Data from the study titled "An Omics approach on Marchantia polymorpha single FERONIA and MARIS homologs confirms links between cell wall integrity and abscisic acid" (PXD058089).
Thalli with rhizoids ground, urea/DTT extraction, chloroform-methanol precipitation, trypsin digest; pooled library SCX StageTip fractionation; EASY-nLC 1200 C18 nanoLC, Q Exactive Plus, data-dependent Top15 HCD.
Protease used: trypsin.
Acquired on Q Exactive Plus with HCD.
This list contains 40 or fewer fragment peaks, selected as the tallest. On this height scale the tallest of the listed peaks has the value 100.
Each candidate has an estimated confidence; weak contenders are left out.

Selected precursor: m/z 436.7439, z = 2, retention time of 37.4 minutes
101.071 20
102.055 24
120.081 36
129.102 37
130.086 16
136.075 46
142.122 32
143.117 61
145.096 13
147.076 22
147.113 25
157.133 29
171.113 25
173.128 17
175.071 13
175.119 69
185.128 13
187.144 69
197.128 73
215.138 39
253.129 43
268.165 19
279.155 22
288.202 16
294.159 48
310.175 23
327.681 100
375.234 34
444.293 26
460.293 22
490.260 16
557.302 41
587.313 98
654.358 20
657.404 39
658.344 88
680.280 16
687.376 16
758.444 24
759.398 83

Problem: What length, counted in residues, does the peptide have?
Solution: It has 8 residues.

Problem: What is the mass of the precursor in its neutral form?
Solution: (m/z − 1.00728) × 2 = 871.473 Da.

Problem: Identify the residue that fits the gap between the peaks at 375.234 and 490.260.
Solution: The gap equals 115.026 and corresponds to aspartate (D), which has a residue mass of 115.027.

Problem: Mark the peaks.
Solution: 175.119 is y1 | 288.202 is y2 | 375.234 is y3 | 490.260 is y4 | 587.313 is y5 | 294.159 is y5^2 | 658.344 is y6 | 759.398 is y7 | 215.138 is b2 | 197.128 is b2-H2O | 268.165 is b3-H2O | 187.144 is a2

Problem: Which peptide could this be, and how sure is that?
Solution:
1) ITAPDSIR (confidence 99%)

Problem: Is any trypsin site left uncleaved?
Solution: None were missed.

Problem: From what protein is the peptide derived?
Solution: Nucleoside diphosphate kinase (Mp_3g24660, A0AAF6B4F0), residues 120 to 127 (other genes whose proteins hold it: 1).